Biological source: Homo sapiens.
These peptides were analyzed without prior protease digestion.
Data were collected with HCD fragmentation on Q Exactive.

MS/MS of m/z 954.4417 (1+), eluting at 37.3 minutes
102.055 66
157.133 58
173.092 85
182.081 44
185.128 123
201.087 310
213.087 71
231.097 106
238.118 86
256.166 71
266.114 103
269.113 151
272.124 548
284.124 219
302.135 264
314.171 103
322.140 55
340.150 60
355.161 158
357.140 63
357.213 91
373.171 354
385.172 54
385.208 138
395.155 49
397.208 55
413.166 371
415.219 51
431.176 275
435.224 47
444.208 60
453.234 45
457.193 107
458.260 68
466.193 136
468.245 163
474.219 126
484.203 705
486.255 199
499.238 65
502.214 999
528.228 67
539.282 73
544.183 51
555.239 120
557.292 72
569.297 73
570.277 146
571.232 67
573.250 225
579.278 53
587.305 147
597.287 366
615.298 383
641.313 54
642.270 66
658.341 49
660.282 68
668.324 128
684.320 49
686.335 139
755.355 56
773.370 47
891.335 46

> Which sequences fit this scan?
PESSTIASY - very likely

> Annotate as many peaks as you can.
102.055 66 immonium E
157.133 58 ?
173.092 85 ?
182.081 44 y1
185.128 123 ?
201.087 310 ?
213.087 71 ?
231.097 106 ?
238.118 86 ?
256.166 71 ?
266.114 103 ?
269.113 151 y2
272.124 548 ?
284.124 219 ?
302.135 264 ?
314.171 103 ?
322.140 55 y3-H2O
340.150 60 y3
355.161 158 ?
357.140 63 ?
357.213 91 ?
373.171 354 ?
385.172 54 ?
385.208 138 ?
395.155 49 ?
397.208 55 ?
413.166 371 ?
415.219 51 ?
431.176 275 ?
435.224 47 y4-H2O
444.208 60 ?
453.234 45 y4
457.193 107 ?
458.260 68 ?
466.193 136 ?
468.245 163 ?
474.219 126 a5
484.203 705 b5-H2O
486.255 199 ?
499.238 65 ?
502.214 999 b5
528.228 67 ?
539.282 73 ?
544.183 51 ?
555.239 120 ?
557.292 72 ?
569.297 73 ?
570.277 146 ?
571.232 67 ?
573.250 225 ?
579.278 53 ?
587.305 147 a6
597.287 366 b6-H2O
615.298 383 b6
641.313 54 y6
642.270 66 ?
658.341 49 a7
660.282 68 ?
668.324 128 b7-H2O
684.320 49 ?
686.335 139 b7
755.355 56 b8-H2O
773.370 47 b8
891.335 46 ?

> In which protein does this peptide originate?
Pleckstrin homology domain-containing family A member 5 (PLEKHA5, Q9HAU0), residues 858 to 866.

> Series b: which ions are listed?
b5, b6, b7 and b8.

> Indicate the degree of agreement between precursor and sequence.
Taking 954.4415 as the calculated m/z, the error equals +0.2 ppm.